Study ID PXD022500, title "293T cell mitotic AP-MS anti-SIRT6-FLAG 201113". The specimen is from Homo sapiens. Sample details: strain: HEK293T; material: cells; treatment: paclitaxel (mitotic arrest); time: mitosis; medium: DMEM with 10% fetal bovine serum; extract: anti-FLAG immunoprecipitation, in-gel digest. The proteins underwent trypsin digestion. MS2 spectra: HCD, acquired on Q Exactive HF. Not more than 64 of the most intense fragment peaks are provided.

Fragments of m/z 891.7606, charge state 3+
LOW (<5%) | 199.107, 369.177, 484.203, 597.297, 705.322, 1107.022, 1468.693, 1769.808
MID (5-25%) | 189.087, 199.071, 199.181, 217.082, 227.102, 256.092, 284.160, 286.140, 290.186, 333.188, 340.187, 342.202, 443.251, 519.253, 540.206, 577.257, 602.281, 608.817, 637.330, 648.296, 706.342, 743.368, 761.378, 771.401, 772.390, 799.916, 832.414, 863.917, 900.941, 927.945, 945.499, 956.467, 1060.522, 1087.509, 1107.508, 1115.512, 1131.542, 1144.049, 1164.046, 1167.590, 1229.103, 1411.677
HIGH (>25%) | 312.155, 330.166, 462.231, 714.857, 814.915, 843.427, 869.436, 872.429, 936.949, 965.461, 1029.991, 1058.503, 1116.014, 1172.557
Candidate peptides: {"DTILD(cam)WEDSLPDRDLALADEASR": "50%", "DTILDWE(cam)DSLPDRDLALADEASR": "10%", "DTILDWED(cam)SLPDRDLALADEASR": "10%"}
Measured neutral mass: 2672.260 Da
Ions assigned under the best match: 189.087 = a2, 199.071 = b2-H2O, 217.082 = b2, 286.140 = int. LD(cam), 312.155 = b3-H2O, 330.166 = b3, 333.188 = y3, 443.251 = b4, 462.231 = y4, 577.257 = y5, 597.297 = int. PDRDL, 608.817 = y11^2+, 648.296 = y6, 706.342 = y13-NH3^2+, 714.857 = y13^2+, 743.368 = y7-H2O, 761.378 = y7, 771.401 = y14^2+, 814.915 = y15^2+, 832.414 = y8, 863.917 = y16-NH3^2+, 872.429 = y16^2+, 927.945 = y17-H2O^2+, 936.949 = y17^2+, 945.499 = y9, 1029.991 = y18^2+, 1060.522 = y10, 1107.508 = y19-NH3^2+, 1116.014 = y19^2+, 1164.046 = y20-NH3^2+, 1172.557 = y20^2+, 1229.103 = y21^2+, 1411.677 = y13-NH3